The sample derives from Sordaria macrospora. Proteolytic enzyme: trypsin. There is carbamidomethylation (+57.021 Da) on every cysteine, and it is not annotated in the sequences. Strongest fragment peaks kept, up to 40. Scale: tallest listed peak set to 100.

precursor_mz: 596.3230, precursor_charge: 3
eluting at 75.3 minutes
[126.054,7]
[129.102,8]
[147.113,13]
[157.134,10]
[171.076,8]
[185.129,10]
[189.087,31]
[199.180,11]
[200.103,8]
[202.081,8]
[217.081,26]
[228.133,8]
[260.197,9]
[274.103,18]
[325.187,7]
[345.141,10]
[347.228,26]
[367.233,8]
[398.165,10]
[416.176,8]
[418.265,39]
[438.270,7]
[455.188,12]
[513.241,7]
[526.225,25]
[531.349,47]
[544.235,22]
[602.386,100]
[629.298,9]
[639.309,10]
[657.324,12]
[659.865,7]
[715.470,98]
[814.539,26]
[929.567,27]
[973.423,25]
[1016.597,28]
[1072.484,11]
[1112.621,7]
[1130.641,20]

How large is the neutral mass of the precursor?
1785.947 Da = 3 × (m/z − 1.00728).

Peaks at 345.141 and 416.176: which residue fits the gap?
gap=71.035; residue=alanine (A); residue mass=71.037

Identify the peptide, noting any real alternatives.
SEGAAGALNSDVLAIASLK (prob. 0.99)

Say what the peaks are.
y6 602.39, y7 715.47, y5 531.35, y4 418.27, a2 189.09, y10 1016.60, y9 929.57, y8 814.54, y3 347.23, b2 217.08, b7-H2O 526.23, b11 973.42, b7 544.24, y11 1130.64, b3 274.10, y1 147.11, b8 657.32, b6-H2O 455.19, b12 1072.48, b5-H2O 398.17, AL-CO internal 157.13, AL internal 185.13, b8-H2O 639.31, b4 345.14, y2 260.20, NS internal 202.08, GAA internal 200.10, LN internal 228.13, y1-H2O 129.10, b5 416.18, y11-H2O 1112.62

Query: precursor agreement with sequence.
The calculated m/z comes out at 596.3230, for an error of 0.0 ppm.

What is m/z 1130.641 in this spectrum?
m/z: 1130.641 | Ion: y11 | Description: the last 11 residues (NSDVLAIASLK), charge 1+

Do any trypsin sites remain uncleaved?
None.